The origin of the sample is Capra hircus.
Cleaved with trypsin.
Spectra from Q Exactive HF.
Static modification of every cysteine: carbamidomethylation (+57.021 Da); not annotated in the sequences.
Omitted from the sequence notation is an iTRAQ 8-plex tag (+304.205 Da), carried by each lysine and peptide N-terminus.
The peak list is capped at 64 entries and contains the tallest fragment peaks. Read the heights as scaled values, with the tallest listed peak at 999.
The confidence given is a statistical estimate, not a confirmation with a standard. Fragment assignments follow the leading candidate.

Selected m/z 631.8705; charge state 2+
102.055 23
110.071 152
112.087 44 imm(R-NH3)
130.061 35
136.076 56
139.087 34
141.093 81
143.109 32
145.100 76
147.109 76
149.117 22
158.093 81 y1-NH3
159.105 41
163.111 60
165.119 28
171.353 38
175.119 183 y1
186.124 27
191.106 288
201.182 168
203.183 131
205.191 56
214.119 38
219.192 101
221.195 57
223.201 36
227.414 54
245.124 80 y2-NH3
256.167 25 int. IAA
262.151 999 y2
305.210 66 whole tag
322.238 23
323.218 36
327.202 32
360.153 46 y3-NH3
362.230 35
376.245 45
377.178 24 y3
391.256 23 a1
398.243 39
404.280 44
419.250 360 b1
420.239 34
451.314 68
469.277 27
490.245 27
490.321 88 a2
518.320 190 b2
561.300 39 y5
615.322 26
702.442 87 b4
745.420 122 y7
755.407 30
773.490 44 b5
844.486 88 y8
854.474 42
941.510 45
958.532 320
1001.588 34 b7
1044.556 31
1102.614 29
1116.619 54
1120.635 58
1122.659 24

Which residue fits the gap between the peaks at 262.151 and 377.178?
The spacing comes out at 115.027. That corresponds to asparagine (N) with deamidation, residue mass 115.027.

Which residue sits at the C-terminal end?
Arginine (R)

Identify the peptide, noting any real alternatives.
NVIAALN(deam)SR, 99%

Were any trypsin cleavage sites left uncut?
Zero missed sites.

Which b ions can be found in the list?
b1, b2, b4, b5 and b7.